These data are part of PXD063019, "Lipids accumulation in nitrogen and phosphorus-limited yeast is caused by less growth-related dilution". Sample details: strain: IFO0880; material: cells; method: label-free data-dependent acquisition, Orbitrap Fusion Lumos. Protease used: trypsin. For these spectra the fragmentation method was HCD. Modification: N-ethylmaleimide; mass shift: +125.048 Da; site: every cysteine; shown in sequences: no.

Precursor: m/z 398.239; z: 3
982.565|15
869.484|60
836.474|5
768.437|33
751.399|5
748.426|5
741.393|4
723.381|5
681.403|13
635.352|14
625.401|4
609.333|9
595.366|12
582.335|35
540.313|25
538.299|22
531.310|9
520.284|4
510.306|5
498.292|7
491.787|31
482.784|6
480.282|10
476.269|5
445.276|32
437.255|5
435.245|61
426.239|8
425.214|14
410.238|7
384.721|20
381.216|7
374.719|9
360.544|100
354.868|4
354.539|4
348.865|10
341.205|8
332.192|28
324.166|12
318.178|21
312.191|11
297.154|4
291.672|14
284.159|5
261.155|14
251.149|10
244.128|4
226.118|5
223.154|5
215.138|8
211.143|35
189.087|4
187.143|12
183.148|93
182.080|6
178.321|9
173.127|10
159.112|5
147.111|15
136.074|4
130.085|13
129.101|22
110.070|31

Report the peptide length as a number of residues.
Peptide length = 11 residues.

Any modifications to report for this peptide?
None.

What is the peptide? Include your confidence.
1. LPLTSVHIANK (high)

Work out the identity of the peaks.
110.070 (Imm-H) | 129.101 (y1-H2O) | 130.085 (y1-NH3) | 147.111 (y1) | 183.148 (a2) | 187.143 (int(LT-CO)) | 189.087 (int(TS)) | 211.143 (b2) | 215.138 (int(LT)) | 223.154 (int(HI-CO)) | 244.128 (y2-NH3) | 251.149 (int(HI)) | 261.155 (y2) | 291.672 (y5^2) | 312.191 (int(PLT)) | 324.166 (int(SVH)) | 332.192 (y3) | 341.205 (y6^2) | 360.544 (y10^3) | 374.719 (b7^2) | 384.721 (y7^2) | 425.214 (int(TSVH)) | 426.239 (y8-H2O^2) | 435.245 (y8^2) | 445.276 (y4) | 482.784 (y9-H2O^2) | 491.787 (y9^2) | 498.292 (int(PLTSV)) | 531.310 (y10-H2O^2) | 540.313 (y10^2) | 582.335 (y5) | 635.352 (int(PLTSVH)) | 681.403 (y6) | 768.437 (y7) | 869.484 (y8) | 982.565 (y9)